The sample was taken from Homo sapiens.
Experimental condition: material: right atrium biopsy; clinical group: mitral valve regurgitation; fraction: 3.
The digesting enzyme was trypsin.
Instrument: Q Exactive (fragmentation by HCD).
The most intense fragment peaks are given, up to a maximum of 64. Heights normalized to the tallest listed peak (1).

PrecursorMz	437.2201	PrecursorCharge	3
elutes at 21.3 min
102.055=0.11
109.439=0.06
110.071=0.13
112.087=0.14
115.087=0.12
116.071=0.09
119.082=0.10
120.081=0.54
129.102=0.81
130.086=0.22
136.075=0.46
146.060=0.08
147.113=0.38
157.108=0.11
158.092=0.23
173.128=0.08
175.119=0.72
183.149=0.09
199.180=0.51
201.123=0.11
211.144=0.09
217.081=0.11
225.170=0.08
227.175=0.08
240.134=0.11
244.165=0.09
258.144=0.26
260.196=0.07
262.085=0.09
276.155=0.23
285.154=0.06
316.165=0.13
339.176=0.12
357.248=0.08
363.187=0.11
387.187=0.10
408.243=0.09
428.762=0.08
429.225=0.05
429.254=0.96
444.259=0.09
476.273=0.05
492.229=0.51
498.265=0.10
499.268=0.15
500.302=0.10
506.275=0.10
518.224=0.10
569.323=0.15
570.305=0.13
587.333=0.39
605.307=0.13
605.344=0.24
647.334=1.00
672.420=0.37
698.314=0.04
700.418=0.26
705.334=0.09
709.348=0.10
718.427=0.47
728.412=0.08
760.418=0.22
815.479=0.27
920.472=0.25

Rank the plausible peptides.
- TC[+57.0215]KPAFLSEEK	99%

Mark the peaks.
imm. E (102.055), imm. F (120.081), y1-18 (129.102), y1-17 (130.086), y1 (147.113), y2-18 (258.144), b2 (262.085), y2 (276.155), int. PAF (316.165), y3-18 (387.187), int. KPAF (444.259), y4 (492.229), b6 (705.334), y8 (920.472)

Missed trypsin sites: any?
Missed sites: 0.

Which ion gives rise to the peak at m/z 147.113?
Ion: y1. m/z: 147.113. Corresponds to the last residue (K), charge 1+.

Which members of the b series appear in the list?
b2 and b6.